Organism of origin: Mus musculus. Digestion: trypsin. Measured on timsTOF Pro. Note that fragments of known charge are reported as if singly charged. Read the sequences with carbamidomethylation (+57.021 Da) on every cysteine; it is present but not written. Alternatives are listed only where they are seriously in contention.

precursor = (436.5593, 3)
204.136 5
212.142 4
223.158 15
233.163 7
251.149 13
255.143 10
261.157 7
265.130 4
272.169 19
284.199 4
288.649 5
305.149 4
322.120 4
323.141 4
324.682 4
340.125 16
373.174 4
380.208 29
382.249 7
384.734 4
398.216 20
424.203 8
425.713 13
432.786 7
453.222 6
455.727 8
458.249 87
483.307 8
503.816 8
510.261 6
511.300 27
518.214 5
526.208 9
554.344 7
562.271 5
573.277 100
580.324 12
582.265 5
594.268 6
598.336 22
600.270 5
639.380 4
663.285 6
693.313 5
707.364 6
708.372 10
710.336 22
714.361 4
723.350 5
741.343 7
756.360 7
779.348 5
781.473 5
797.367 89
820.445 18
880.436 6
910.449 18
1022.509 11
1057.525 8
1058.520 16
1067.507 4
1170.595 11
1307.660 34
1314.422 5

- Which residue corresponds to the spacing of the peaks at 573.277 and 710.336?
  gap=137.059; residue=histidine (H); residue mass=137.059

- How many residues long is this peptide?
  Residues: 10.

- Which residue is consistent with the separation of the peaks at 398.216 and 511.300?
  The residue matching the gap of 113.084 is leucine or isoleucine (L/I), residue mass 113.084.

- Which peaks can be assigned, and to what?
  573.277 (y4+); 797.367 (y6+); 458.249 (y3+); 1307.660 (parent+); 380.208 (b3-H2O+); 511.300 (b4+); 710.336 (y5+); 598.336 (b5+); 398.216 (b3+); 272.169 (y2+); 910.449 (y7+); 340.125 (internal SHD); 223.158 (a2+); 251.149 (b2+); 425.713 (b7++); 580.324 (b5-H2O+); 1170.595 (y9+); 255.143 (y2-NH3+); 455.727 (y7++); 483.307 (a4+); 1057.525 (y8+); 261.157 (internal IF); 233.163 (internal IF-CO); 693.313 (y5-NH3+); 779.348 (y6-H2O+)

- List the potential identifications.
  HIFLSHDWPR [0.99]